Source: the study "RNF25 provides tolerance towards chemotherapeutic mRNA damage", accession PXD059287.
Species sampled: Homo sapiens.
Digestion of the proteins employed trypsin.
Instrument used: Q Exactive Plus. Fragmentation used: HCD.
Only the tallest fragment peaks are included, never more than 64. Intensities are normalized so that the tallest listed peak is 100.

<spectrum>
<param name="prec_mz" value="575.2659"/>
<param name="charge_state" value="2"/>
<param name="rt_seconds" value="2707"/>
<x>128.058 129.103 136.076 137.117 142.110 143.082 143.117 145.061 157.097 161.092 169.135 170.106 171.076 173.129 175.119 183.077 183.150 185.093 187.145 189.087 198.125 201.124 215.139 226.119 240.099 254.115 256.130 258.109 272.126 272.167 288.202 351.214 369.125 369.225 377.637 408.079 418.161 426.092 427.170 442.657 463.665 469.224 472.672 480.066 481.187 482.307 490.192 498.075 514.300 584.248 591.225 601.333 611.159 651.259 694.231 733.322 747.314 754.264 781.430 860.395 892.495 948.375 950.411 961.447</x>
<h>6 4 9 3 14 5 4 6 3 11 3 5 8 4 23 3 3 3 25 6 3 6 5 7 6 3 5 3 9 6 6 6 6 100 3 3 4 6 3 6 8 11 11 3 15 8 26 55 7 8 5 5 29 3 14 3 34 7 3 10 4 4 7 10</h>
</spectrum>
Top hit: TSTIYDMYR - almost certain, 99%
Modifications: none
Formula: C50H76N12O17S
Calculated monoisotopic mass: 1148.5172 Da
Error: +0.0 ppm
Share of listed intensity explained: 22%
Protein's organism: Homo sapiens
Precursor neutral mass: 1148.517 Da
Order not shown by the fragments: T1-S2, M7-Y8
Ions assigned: Y immonium (136.076), a(2) (161.092), b(2)-H2O (171.076), y(1) (175.119), b(2) (189.087), b(3)-H2O (272.126), y(3) (469.224), y(4) (584.248), y(5) (747.314), y(6) (860.395), y(7) (961.447)